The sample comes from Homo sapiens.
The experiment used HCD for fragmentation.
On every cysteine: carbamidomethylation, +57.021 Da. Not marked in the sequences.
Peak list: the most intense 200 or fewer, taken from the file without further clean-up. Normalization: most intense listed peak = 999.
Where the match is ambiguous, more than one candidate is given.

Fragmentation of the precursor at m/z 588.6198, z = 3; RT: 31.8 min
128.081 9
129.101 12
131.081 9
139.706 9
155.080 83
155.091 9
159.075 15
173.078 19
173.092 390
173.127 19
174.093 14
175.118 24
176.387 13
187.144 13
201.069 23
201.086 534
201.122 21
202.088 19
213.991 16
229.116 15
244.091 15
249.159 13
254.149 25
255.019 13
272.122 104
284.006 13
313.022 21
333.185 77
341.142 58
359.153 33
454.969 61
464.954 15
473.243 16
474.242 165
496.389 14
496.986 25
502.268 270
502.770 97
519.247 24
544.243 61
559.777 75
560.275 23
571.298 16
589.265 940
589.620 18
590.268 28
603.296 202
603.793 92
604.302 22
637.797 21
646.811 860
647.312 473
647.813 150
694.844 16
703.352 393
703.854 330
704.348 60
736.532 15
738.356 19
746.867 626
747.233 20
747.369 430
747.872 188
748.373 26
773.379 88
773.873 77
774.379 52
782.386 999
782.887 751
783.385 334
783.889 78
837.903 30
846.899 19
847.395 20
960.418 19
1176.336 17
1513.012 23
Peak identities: 175.12: y1 +R, 333.19: y3 +GT, 519.25: y5 +GE, 502.27: y9^2, 559.78: y10^2 +D, 603.30: y11^2 +S, 646.81: y12^2 +S, 703.35: y13^2 +L, 746.87: y14^2 +S, 782.39: y15^2 +A, 846.90: y16^2 +E, 201.09: b2 +AE, 272.12: b3 +A, 359.15: b4 +S, 637.80: y12-H2O^2, 694.84: y13-NH3^2, 738.36: y14-NH3^2, 773.38: y15-H2O^2, 837.90: y16-H2O^2, 341.14: b4-H2O, 173.09: a2, 131.08: int AS-CO, 159.08: int AS, 173.13: int SL-CO, 201.12: int SL, 244.09: int GEG, 174.09: a2 M+1, 202.09: b2 M+1, 502.77: y9^2 M+1, 560.28: y10^2 M+1, 603.79: y11^2 M+1, 647.31: y12^2 M+1, 647.81: y12^2 M+2, 703.85: y13^2 M+1, 747.37: y14^2 M+1, 747.87: y14^2 M+2, 748.37: y14^2 M+3, 782.89: y15^2 M+1, 783.39: y15^2 M+2, 783.89: y15^2 M+3, 847.40: y16^2 M+1
First choice: AEASLSSDSQRLGEGTR 0.99
Monoisotopic mass: 1762.8446 Da | Mass error: -4.0 ppm | Explained intensity: 80% | Protein: RUN domain-containing protein 3A (RUNDC3A, Q59EK9) | Neutral mass: 1762.838 Da | Residues the ladder does not order: S9-L12, G13-E14, G15-T16